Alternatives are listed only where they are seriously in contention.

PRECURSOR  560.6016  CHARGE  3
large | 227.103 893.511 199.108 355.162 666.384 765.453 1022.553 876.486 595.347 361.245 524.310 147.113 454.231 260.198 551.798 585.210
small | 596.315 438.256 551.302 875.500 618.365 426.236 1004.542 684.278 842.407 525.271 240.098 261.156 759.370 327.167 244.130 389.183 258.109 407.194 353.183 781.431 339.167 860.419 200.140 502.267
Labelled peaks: 147.113 y1, 261.156 y2, 618.365 y5, 781.431 y6, 585.210 b6, 684.278 b7, 244.130 y2-NH3
Call: HMDGSGVNTYMLINK, good
Mods: none
Elemental formula: C71H114N20O23S2
Mass error: +1.3 ppm
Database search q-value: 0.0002
Measured neutral mass: 1678.783 Da

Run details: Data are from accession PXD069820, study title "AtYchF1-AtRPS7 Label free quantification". Derived from Arabidopsis thaliana. Experimental condition: material: whole seedlings; time: 11 days old. Protease used: trypsin. Spectra from Orbitrap Fusion Lumos, fragmentation method HCD.